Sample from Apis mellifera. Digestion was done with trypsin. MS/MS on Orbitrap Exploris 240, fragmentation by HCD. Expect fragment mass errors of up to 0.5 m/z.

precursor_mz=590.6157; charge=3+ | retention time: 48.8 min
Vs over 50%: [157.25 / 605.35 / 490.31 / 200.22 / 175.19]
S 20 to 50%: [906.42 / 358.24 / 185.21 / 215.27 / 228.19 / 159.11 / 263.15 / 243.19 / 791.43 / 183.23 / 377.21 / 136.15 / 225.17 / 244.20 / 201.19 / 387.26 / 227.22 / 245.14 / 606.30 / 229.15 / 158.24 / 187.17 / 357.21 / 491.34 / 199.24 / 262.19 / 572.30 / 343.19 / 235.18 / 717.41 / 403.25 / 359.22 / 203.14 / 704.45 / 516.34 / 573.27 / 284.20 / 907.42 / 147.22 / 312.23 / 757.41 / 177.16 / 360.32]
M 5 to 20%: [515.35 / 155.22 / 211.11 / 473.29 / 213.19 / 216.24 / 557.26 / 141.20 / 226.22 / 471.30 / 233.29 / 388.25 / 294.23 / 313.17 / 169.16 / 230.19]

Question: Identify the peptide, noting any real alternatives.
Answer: NIDFNLFDSVDSVER
Match confidence: 99%

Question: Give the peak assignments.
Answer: 157.25 [y(1)-H2O] | 605.35 [y(5)] | 490.31 [y(4) or b(4)] | 200.22 [a(2)] | 175.19 [y(1)] | 906.42 [y(8)] | 228.19 [b(2)] | 791.43 [y(7)] | 606.30 [y(5) 13C] | 343.19 [b(3)] | 717.41 [b(6)] | 403.25 [y(3)] | 704.45 [y(6)] | 907.42 [y(8) 13C] | 211.11 [b(2)-NH3] | 473.29 [b(4)-NH3 or y(4)-NH3]

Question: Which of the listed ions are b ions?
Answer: b2, b3 and b6.

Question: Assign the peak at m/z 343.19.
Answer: m/z 343.19 is assigned as b(3), that is, the first 3 residues (NID), charge 1+.

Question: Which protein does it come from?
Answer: Cilia- and flagella-associated protein 251-like (107965285, A0A7M7IIN9), residues 280 to 294.

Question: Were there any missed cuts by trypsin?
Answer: Missed cleavages: none.